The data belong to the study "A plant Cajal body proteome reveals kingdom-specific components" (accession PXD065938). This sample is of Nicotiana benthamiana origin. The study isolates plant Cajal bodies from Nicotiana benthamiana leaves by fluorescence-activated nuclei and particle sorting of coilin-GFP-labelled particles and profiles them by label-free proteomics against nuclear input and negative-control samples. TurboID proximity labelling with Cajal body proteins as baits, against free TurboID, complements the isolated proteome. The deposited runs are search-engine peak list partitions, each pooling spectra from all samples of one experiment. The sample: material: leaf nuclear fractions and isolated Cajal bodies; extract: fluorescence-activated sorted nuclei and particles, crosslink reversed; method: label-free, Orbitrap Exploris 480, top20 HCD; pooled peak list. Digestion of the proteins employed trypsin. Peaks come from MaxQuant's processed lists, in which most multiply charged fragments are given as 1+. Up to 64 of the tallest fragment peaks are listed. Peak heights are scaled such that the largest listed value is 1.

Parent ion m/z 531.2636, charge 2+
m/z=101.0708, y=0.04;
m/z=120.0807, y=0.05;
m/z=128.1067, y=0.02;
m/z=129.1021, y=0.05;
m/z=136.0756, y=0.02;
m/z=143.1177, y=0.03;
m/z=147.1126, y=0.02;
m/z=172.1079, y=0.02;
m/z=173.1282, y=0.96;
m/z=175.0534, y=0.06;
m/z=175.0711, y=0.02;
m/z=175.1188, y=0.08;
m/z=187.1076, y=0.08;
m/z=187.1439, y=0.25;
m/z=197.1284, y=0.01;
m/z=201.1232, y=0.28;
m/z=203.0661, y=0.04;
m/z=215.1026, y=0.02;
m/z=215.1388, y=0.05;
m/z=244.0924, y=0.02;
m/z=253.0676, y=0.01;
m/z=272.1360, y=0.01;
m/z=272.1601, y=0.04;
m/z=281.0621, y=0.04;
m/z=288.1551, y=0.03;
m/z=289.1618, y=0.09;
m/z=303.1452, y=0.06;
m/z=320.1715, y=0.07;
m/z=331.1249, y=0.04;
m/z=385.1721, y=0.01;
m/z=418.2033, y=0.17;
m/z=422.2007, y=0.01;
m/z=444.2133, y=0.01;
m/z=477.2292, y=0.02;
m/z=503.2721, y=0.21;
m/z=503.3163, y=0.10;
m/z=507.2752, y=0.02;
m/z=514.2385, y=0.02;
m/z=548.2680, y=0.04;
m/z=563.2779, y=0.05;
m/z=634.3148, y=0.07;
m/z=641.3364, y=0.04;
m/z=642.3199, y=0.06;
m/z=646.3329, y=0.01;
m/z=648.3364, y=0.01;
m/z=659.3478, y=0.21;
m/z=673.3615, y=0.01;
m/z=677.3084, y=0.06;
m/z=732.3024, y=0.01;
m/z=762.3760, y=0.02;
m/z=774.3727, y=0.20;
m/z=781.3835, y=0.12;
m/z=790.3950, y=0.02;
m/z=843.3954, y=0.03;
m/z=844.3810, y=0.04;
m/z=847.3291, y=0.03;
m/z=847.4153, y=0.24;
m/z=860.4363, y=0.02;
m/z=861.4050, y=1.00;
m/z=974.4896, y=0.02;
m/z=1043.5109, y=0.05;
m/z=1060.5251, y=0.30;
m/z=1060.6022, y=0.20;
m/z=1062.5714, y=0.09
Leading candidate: SLSDQIENR
Confidence in the match: confident, 99%
Could also be: none close
Chemical formula: C42H72N14O18 | Monoisotopic mass: 1060.5149 Da | Error: -2.1 ppm | Share of listed intensity explained: 56% | Cleavages seen: 7 of 8 | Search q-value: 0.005 | Stretches of unproven order: Q5-I6
Fragment assignments: immonium Q = 101.0708, a2+ = 173.1282, SD-CO internal = 175.0711, y1+ = 175.1188, b2+ = 201.1232, SD internal = 203.0661, DQ internal = 244.0924, y2-NH3+ = 272.1360, b3+ = 288.1551, y2+ = 289.1618, SDQ internal = 331.1249, b4-H2O+ = 385.1721, y3+ = 418.2033, y7-H2O++ = 422.2007, y5-H2O+ = 641.3364, y5-NH3+ = 642.3199, y5+ = 659.3478, y6+ = 774.3727, y7-H2O+ = 843.3954, y7-NH3+ = 844.3810, y7+ = 861.4050, y8+ = 974.4896